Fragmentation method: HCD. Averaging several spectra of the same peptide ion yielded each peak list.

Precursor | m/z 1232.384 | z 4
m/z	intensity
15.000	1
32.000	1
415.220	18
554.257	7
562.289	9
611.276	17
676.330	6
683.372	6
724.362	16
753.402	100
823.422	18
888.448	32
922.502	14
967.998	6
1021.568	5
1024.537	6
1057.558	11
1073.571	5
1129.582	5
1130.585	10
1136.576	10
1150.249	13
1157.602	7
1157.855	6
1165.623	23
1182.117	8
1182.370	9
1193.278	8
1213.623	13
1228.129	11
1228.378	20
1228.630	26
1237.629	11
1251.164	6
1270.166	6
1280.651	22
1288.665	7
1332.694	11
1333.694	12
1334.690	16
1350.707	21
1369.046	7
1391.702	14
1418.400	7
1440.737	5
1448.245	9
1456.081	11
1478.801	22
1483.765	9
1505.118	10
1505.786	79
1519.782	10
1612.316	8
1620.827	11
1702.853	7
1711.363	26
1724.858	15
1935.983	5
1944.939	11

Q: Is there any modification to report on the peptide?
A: None.

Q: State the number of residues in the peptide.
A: 45 amino acid residues.

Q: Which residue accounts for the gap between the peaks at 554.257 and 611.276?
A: The spacing comes out at 57.019. That corresponds to glycine (G), residue mass 57.021.

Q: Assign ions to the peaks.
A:
ion	m/z
y4	554.257
y5 +G	611.276
y6 +L	724.362
y8 +VV	922.502
y9 +V	1021.568
y11 +GS	1165.623
y12 +D	1280.651
y14 +PK	1505.786
y14^2+	753.402
y15 +D	1620.827
y18^2+ +SNL	967.998
y19^2+ +L	1024.537
y22^2+ +YSQ	1213.623
y23^2+ +L	1270.166
y25^2+ +DQ	1391.702
y26^2+ +L	1448.245
y27^2+ +A	1483.765
y32^2+	1724.858
y32^3+	1150.249
b4	415.220
b5 +F	562.289
b6 +N	676.330
b10	1136.576
b11 +T	1237.629
b12 +L	1350.707
b13 +K	1478.801
b21^2+	1130.585
b23^2+ +QL	1251.164
b24^2+ +Y	1332.694
b31^2+	1711.363
b12-NH3	1333.694
b31-NH3^2+	1702.853
precursor-NH3^4+	1228.129
precursor-NH3^4+ iso1	1228.378
precursor-NH3^4+ iso2	1228.630
b12-NH3 iso1	1334.690

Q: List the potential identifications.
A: SDVLFNFNKATLKPEGQAALDQLYSQLSNLDPKDGSVVVLGYTDR (99%)

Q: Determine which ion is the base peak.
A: For m/z 753.402, the assignment is y14^2+: the last 14 residues (PKDGSVVVLGYTDR), charge 2+.

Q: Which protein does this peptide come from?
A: Outer membrane protein A (ompA, P0A910), residues 219 to 263.

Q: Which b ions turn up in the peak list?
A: b4, b5, b6, b10, b11, b12, b13, b21, b23, b24 and b31.